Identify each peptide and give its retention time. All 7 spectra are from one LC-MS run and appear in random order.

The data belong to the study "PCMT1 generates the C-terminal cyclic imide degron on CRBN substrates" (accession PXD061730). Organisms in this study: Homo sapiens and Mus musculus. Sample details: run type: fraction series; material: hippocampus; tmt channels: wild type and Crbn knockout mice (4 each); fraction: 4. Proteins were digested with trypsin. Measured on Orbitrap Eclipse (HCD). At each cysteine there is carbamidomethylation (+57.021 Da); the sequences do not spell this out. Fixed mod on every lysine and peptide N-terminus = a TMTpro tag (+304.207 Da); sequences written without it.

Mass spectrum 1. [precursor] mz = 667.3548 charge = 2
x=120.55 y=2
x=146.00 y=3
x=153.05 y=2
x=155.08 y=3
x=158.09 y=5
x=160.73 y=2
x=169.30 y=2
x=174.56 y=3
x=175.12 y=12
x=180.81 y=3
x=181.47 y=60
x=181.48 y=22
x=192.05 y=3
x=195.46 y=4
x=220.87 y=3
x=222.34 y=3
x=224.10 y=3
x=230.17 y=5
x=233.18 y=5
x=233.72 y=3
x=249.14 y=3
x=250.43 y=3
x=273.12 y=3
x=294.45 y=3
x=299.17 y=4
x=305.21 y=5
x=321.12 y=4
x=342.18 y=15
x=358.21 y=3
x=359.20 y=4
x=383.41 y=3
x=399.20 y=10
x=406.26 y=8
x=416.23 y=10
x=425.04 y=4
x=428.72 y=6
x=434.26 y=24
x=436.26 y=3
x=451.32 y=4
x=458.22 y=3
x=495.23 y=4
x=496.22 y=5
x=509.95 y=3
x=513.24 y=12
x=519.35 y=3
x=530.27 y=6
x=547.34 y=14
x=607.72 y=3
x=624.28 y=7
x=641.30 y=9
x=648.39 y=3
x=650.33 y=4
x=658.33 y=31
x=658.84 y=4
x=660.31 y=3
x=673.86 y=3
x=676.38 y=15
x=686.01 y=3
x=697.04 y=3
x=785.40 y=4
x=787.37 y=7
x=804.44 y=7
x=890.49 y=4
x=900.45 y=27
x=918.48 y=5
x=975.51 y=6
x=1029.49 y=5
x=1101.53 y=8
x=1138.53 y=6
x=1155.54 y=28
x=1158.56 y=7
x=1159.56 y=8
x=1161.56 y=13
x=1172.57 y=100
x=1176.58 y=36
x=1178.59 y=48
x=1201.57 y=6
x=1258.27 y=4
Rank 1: EIEQNGPSR
Chance of being right: 0.99
Alternatives: none close
Assigned peaks: y6 658.33 | y8 900.45 | b1 434.26 | y3-NH3 342.18 | b3 676.38 | b2 547.34 | y1 175.12 | y5-NH3 513.24 | y4-NH3 399.20 | y4 416.23 | y6-NH3 641.30 | a1 406.26 | y7 787.37 | b4 804.44 | y5 530.27 | b6 975.51 | b5 918.48 | cleaved tag 305.21 | y1-NH3 158.09 | y3 359.20 | prec-NH3++ 658.84 | a5 890.49 | a3 648.39 | a2 519.35
RT: 51.5 min

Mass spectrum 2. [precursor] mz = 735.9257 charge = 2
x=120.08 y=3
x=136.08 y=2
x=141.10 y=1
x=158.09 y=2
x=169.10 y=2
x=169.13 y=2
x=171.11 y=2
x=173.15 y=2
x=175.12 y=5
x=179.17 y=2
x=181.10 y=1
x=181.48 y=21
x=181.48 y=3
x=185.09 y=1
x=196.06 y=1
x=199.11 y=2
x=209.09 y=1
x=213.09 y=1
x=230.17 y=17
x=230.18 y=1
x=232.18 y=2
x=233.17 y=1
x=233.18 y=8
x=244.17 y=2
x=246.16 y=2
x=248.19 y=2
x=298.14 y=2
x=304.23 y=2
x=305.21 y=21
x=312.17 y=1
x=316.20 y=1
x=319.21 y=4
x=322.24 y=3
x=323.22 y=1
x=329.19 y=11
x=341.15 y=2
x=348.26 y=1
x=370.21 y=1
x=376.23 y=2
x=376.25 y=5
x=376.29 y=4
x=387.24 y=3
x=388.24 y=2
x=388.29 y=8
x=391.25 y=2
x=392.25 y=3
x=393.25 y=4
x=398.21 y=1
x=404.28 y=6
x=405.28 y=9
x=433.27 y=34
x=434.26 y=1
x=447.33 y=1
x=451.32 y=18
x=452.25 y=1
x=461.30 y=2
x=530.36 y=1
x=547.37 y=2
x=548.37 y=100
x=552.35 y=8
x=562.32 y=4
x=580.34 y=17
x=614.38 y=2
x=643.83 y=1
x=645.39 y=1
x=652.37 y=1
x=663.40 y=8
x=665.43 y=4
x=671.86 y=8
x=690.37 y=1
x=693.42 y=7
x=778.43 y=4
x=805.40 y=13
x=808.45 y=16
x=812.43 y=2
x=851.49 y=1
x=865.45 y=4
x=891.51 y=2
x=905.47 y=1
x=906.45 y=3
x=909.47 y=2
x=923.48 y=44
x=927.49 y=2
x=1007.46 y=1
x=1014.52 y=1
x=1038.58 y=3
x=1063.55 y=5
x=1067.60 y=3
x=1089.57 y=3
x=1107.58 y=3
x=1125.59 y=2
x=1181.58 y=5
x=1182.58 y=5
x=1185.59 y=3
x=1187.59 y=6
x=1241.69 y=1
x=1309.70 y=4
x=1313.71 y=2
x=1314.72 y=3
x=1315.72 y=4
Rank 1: QFLDDPK
Chance of being right: 0.99
Alternatives: none close
Assigned peaks: y2 548.37 | b5 923.48 | b1 433.27 | cleaved tag 305.21 | y1 451.32 | b2 580.34 | b4 808.45 | a1 405.28 | y3 663.40 | a2 552.35 | b3 693.42 | y4 778.43 | a3 665.43 | y6 1038.58 | imm F 120.08 | b5-NH3 906.45 | y5 891.51 | int. DP-CO 185.09 | int. DP 213.09 | y3-H2O 645.39 | y2-H2O 530.36 | b5-H2O 905.47
RT: 98.6 min

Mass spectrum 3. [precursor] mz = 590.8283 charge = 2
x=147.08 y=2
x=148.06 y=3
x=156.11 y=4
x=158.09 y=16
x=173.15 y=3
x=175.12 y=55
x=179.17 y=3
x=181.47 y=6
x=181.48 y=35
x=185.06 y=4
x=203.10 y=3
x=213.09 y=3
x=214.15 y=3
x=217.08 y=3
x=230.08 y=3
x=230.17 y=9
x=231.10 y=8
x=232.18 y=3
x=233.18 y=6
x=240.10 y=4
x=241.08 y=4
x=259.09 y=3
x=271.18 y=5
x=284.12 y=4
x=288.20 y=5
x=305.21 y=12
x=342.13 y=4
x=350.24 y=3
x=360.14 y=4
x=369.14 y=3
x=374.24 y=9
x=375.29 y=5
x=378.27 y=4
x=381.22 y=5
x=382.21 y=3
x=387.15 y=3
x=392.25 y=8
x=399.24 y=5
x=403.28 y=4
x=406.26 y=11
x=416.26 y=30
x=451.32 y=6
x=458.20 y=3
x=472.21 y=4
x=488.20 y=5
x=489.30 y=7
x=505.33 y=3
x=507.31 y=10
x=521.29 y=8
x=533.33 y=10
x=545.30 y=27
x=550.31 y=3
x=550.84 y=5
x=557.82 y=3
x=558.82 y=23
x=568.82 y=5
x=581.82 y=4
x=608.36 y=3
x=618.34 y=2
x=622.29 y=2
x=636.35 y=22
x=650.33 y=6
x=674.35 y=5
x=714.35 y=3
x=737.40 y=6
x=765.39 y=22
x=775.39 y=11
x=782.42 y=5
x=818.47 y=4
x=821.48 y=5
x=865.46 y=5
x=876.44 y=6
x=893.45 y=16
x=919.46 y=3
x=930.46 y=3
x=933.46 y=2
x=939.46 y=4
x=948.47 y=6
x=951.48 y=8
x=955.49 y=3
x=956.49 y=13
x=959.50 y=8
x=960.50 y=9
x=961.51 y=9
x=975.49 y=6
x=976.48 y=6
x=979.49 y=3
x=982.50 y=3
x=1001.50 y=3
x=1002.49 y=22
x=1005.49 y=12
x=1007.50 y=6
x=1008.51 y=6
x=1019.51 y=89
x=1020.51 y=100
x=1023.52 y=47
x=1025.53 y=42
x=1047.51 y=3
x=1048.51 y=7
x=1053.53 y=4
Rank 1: TTEEQLR
Chance of being right: 0.99
Alternatives: none close
Assigned peaks: y1 175.12 | y3 416.26 | y4 545.30 | b3 636.35 | b4 765.39 | y1-NH3 158.09 | b5 893.45 | cleaved tag 305.21 | y6 775.39 | b1 406.26 | b2 507.31 | b2-H2O 489.30 | a4 737.40 | y2-NH3 271.18 | a5 865.46 | y3-NH3 399.24 | int. TEEQ 488.20 | y5 674.35 | y2 288.20 | prec-H2O++ 581.82 | a1 378.27 | int. TEE 360.14 | int. TEE-H2O 342.13 | a3 608.36 | int. EEQ 387.15 | int. EEQ-H2O 369.14 | b3-H2O 618.34
RT: 52.8 min

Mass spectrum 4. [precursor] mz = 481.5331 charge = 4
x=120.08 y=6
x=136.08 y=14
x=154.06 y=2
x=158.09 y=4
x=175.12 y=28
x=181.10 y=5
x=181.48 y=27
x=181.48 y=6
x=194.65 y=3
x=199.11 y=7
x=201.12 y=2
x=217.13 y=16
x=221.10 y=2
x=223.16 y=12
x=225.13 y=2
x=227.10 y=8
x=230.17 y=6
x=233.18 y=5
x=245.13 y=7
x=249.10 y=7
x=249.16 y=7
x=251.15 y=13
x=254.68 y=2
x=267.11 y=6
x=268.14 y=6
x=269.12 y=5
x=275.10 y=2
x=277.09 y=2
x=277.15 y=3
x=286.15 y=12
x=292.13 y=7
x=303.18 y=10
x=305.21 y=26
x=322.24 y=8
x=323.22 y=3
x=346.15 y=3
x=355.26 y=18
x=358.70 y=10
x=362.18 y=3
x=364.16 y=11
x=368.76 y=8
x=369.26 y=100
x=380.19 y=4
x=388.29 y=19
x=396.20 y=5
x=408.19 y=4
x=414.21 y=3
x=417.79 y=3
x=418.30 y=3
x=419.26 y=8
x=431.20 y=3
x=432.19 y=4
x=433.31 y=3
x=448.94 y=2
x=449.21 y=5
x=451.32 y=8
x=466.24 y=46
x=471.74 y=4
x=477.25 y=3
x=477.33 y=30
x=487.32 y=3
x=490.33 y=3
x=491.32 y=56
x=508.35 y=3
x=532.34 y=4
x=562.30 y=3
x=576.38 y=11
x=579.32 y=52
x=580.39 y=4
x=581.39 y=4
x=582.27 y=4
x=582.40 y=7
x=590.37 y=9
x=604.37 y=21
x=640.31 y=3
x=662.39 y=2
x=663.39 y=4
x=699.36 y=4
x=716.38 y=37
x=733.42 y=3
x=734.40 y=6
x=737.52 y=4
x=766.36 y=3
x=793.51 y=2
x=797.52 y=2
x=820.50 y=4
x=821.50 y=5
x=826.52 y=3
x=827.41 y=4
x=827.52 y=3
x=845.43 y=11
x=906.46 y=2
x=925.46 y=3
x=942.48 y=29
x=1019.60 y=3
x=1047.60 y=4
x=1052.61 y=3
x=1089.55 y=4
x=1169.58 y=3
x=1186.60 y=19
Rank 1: KPFPEHLYQR
Chance of being right: 0.99
Alternatives: none close
Assigned peaks: b1++ 369.26 | b3++ 491.32 | y4 579.32 | y3 466.24 | y5 716.38 | y7 942.48 | y1 175.12 | cleaved tag 305.21 | b5++ 604.37 | y9 1186.60 | int. PF-CO 217.13 | imm Y 136.08 | int. HL 251.15 | int. HL-CO 223.16 | y2-NH3 286.15 | y6 845.43 | int. PEH 364.16 | y5++ 358.70 | y2 303.18 | int. PE 227.10 | int. YQ 292.13 | int. LY-CO 249.16 | int. PF 245.13 | int. EH-H2O 249.10 | int. PE-CO 199.11 | int. EH 267.11 | imm F 120.08 | y9+++ 396.20 | y3-NH3 449.21 | y5-NH3 699.36 | y6-H2O 827.41 | y7++ 471.74 | int. EHL 380.19 | y8 1089.55 | y1-NH3 158.09 | b1 737.52 | int. PEHL 477.25 | y6-H2O++ 414.21 | y4-NH3 562.30 | int. PEH-H2O 346.15 | b2++ 417.79 | int. LY 277.15 | y7-NH3 925.46 | int. EHL-H2O 362.18 | y9-NH3 1169.58 | int. PEHLY 640.31 | b6+++ 448.94
RT: 118.2 min

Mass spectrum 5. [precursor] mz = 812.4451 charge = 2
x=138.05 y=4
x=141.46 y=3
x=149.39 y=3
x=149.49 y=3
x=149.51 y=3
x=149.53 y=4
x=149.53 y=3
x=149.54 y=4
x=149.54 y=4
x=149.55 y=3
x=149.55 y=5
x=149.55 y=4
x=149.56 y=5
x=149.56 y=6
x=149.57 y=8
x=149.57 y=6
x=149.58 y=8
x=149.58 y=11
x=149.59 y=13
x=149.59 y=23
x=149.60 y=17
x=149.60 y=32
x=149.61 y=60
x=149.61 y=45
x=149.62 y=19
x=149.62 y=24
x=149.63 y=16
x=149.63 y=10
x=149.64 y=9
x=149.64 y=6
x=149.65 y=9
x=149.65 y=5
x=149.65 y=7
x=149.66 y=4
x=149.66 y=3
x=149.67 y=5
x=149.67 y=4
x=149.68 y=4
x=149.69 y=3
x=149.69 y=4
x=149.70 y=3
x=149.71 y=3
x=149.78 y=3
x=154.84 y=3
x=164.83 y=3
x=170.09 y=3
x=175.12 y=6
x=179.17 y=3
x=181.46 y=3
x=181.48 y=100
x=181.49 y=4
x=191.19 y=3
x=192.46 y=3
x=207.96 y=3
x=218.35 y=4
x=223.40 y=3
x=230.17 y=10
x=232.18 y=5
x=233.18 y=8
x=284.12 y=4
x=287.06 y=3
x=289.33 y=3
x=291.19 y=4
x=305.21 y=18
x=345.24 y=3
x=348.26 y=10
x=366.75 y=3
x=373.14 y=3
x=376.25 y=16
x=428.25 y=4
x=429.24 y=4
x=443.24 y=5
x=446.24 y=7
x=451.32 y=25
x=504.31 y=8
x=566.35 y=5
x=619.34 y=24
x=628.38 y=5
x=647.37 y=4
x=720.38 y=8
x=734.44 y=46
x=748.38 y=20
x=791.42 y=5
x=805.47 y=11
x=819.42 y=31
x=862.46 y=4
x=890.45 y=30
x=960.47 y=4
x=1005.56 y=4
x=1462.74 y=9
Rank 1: AQDEAAPADK
Chance of being right: 0.99
Alternatives: none close
Assigned peaks: y4 734.44 | b5 819.42 | b6 890.45 | y1 451.32 | b3 619.34 | b4 748.38 | cleaved tag 305.21 | b1 376.25 | y5 805.47 | a1 348.26 | b2 504.31 | a4 720.38 | a5 791.42 | y2 566.35 | int. PAD 284.12 | y7 1005.56 | a6 862.46 | int. QDE 373.14
RT: 63.2 min

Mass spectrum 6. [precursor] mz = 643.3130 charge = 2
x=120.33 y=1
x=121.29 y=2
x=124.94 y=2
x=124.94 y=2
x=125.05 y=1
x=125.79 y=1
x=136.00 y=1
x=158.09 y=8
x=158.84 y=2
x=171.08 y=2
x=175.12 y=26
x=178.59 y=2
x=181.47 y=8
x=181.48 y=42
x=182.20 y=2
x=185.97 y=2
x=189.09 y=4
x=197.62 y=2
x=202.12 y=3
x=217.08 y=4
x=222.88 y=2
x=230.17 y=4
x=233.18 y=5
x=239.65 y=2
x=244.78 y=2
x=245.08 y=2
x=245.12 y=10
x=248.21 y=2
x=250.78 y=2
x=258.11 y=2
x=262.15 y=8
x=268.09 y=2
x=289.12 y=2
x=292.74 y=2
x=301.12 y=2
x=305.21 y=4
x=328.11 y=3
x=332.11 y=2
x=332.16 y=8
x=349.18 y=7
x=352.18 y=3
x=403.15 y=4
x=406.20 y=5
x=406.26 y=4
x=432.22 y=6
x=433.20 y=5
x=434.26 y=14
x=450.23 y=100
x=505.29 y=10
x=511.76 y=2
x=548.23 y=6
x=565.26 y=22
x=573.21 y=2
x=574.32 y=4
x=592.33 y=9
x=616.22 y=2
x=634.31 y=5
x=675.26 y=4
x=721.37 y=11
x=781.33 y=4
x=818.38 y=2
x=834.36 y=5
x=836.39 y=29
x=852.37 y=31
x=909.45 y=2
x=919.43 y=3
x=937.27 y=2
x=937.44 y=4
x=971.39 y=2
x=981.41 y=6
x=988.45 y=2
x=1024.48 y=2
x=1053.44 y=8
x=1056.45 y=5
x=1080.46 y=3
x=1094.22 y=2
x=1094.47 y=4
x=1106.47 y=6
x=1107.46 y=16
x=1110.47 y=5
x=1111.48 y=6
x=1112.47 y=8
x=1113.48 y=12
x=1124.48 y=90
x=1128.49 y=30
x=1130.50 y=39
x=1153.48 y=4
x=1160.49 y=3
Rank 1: EASEDTSSR
Chance of being right: 0.99
Alternatives: none close
Assigned peaks: y4 450.23 | y8 852.37 | b5 836.39 | y1 175.12 | y5 565.26 | b1 434.26 | b4 721.37 | y2-NH3 245.12 | b2 505.29 | b3 592.33 | y3-NH3 332.16 | y1-NH3 158.09 | y2 262.15 | y3 349.18 | y4-H2O 432.22 | y5-NH3 548.23 | y8-H2O 834.36 | y4-NH3 433.20 | prec-H2O++ 634.31 | b3-H2O 574.32 | cleaved tag 305.21 | a1 406.26 | int. ASED 403.15 | int. TS 189.09 | y7 781.33 | int. SE 217.08 | b6 937.44 | b6-H2O 919.43 | b7 1024.48 | b5-H2O 818.38 | a6 909.45 | int. SED 332.11 | int. TS-H2O 171.08 | int. ED 245.08
RT: 32.4 min

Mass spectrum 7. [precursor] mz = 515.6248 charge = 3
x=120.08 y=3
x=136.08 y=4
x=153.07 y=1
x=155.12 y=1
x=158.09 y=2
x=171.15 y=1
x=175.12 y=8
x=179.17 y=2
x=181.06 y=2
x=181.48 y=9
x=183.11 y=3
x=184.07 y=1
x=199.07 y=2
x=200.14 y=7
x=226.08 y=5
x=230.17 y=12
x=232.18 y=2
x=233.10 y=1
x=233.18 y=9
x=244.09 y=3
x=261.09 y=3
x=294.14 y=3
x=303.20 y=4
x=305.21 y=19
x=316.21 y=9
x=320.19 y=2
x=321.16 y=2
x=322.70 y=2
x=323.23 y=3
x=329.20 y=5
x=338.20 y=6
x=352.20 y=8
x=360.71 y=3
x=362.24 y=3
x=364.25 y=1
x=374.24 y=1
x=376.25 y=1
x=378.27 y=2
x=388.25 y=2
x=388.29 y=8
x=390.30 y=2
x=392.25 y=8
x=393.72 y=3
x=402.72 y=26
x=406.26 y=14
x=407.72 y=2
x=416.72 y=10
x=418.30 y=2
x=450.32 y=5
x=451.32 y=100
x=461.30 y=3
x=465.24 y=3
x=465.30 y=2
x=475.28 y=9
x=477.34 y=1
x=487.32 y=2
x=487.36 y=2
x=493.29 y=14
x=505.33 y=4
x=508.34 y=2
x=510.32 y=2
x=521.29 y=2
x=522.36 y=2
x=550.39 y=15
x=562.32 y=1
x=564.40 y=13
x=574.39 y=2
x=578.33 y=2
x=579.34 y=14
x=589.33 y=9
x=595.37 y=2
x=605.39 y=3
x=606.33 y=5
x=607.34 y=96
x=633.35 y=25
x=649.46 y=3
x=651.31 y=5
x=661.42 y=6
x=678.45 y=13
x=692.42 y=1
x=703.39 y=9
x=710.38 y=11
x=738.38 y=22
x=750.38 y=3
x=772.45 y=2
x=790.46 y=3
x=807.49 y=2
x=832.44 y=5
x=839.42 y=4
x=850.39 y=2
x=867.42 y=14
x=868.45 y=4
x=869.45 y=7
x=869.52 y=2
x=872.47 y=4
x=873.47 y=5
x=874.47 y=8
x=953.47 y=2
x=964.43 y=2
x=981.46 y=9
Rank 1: TSNMENIK
Chance of being right: 0.99
Alternatives: none close
Assigned peaks: y1 451.32 | b3 607.34 | b4 738.38 | cleaved tag 305.21 | b2 493.29 | b1 406.26 | a3 579.34 | b5 867.42 | y2 564.40 | y3 678.45 | a4 710.38 | b3-H2O 589.33 | b6 981.46 | b2-H2O 475.28 | y3-NH3 661.42 | int. EN-H2O 226.08 | a5 839.42 | y4-NH3 790.46 | int. ME 261.09 | int. EN 244.09 | y4 807.49 | a1 378.27 | a6 953.47 | b6-NH3 964.43 | a2 465.30 | b5-NH3 850.39 | int. ME-CO 233.10
RT: 81.4 min